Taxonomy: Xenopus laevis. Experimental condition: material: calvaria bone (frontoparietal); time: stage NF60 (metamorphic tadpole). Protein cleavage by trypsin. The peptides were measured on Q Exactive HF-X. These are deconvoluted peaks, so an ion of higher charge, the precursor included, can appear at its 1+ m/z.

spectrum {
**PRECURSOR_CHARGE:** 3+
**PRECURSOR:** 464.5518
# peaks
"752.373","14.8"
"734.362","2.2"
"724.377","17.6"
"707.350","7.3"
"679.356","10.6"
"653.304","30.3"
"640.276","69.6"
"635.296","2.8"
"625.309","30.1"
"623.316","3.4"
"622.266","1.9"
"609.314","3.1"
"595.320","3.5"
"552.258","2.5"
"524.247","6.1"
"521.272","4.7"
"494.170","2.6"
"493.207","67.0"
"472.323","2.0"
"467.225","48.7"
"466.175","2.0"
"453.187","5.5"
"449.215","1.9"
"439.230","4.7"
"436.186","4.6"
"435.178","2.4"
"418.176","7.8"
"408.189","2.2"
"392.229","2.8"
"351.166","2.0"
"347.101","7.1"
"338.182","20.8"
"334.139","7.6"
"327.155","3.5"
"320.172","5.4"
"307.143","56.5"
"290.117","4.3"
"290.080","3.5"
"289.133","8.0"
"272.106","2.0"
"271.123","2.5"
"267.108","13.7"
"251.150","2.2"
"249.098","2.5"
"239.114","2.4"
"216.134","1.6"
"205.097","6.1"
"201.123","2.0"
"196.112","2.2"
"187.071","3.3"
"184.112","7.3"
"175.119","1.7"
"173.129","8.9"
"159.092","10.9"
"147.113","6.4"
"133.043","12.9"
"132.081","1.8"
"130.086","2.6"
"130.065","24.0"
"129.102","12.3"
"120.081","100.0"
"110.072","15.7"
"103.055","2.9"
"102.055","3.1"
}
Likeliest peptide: SLHEWVFGEC(cam)K
Certainty: 99%
Also possible: none
Order taken from the database: S1-L2
Fragment matches: F immonium = 120.081, y5 = 640.276, y4 = 493.207, y2 = 307.143, b4 = 467.225, b5 = 653.304, a5 = 625.309, b3 = 338.182, a6 = 724.377, H immonium = 110.072, b6 = 752.373, HE internal = 267.108, C(cam) immonium = 133.043, y1-H2O = 129.102, W immonium = 159.092, a2 = 173.129, y2-H2O = 289.133, y3-H2O = 418.176, FGE internal = 334.139, GEC(cam) internal = 347.101, y1 = 147.113, FG internal = 205.097, HEW internal = 453.187, b3-H2O = 320.172, a4 = 439.230, y3 = 436.186, y2-NH3 = 290.117, EC(cam) internal = 290.080, b5^2 = 327.155, GE internal = 187.071, E immonium = 102.055, b5-H2O = 635.296, y1-NH3 = 130.086, FGEC(cam) internal = 494.170, HE-H2O internal = 249.098, HEWV internal = 552.258, HEW-H2O internal = 435.178, HE-CO internal = 239.114, LH internal = 251.150, b6-H2O = 734.362, b2 = 201.123, b4-H2O = 449.215, y5-H2O = 622.266